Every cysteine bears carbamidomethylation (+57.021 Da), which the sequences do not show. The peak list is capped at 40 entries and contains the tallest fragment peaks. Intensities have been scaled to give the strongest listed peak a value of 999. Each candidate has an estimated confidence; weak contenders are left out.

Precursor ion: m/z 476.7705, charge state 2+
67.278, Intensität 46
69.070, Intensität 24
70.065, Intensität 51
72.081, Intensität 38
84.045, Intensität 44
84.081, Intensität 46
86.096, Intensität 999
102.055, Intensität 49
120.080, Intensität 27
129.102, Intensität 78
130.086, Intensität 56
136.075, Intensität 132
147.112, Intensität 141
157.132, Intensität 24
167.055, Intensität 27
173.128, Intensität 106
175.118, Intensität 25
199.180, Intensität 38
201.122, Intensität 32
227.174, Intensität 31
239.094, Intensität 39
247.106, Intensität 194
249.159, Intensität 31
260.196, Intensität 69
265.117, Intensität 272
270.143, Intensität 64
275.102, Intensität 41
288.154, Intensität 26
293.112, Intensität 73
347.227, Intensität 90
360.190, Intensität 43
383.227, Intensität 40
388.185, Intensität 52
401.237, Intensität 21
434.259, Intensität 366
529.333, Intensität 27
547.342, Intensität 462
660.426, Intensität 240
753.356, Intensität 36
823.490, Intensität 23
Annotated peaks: 147.11 = y1+ +K; 260.20 = y2+ +L; 347.23 = y3+ +S; 434.26 = y4+ +S; 547.34 = y5+ +L; 660.43 = y6+ +I; 823.49 = y7+ +Y; 293.11 = b2+ +EY; 129.10 = y1-H2O+; 130.09 = y1-NH3+; 529.33 = y5-H2O+; 275.10 = b2-H2O+; 388.19 = b3-H2O+; 102.06 = a1+; 265.12 = a2+; 173.13 = int. LS-CO; 199.18 = int. IL-CO; 201.12 = int. LS; 227.17 = int. IL; 270.14 = int. LSS-H2O; 288.15 = int. LSS; 401.24 = int. ILSS; 84.05 = Imm-E-H2O; 84.08 = Imm-K-NH3; 86.10 = Imm-L/I; 136.08 = Imm-Y
Top hit: EYILSSLK 0.99
Modified residues: none; Elemental formula: C44H73N9O14; Error: -1.3 ppm; Bond coverage: 7 of 7; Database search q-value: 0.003; Precursor neutral mass: 951.526 Da; Order not shown by the fragments: none

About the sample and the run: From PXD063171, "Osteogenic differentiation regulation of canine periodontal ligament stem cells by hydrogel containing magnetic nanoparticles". The sample derives from Canis lupus lupus. Conditions of this sample: material: periodontal ligament stem cells. Proteins were subjected to digestion with trypsin. Instrument | Q Exactive.